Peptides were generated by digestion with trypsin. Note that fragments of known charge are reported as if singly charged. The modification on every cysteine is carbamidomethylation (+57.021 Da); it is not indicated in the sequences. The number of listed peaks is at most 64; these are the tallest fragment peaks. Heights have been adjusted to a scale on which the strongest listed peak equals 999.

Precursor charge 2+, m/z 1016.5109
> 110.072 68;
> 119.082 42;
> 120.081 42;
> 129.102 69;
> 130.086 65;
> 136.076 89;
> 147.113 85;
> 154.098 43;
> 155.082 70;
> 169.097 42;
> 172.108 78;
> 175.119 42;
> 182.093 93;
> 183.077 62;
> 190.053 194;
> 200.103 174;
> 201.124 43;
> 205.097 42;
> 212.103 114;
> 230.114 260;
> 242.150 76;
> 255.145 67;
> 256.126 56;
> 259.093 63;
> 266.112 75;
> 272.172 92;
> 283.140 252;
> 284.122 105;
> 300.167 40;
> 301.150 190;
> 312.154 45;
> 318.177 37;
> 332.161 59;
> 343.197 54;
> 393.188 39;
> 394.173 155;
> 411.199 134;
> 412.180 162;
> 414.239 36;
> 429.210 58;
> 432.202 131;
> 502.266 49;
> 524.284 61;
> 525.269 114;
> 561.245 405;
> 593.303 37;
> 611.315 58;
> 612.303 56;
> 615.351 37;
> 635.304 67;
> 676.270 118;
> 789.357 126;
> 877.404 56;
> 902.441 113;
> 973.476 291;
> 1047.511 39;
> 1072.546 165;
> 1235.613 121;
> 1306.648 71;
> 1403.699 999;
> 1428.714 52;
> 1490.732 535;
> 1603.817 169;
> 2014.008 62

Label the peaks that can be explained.
175.119: y_1
272.172: y_2
432.202: y_3
561.245: y_4
676.270: y_5
789.357: y_6
902.441: y_7
973.476: y_8
1072.546: y_9
1235.613: y_10
1306.648: y_11
1403.699: y_12
1490.732: y_13
1603.817: y_14
200.103: b_2
301.150: b_3
429.210: b_4
255.145: y_2-NH3
182.093: b_2-H2O
183.077: b_2-NH3
283.140: b_3-H2O
284.122: b_3-NH3
411.199: b_4-H2O
412.180: b_4-NH3
524.284: b_5-H2O
525.269: b_5-NH3
611.315: b_6-H2O
612.303: b_6-NH3
172.108: a_2
169.097: internal-PA
201.124: internal-LS
212.103: internal-TQ-H2O
230.114: internal-TQ
242.150: internal-QL
332.161: internal-PAY
343.197: internal-TQL
502.266: internal-PAYVA
615.351: internal-PAYVAL
136.076: immonium Y

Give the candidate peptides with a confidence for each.
QATQLSPAYVALLDECPR
Estimated probability: 0.99

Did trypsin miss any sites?
Zero missed sites.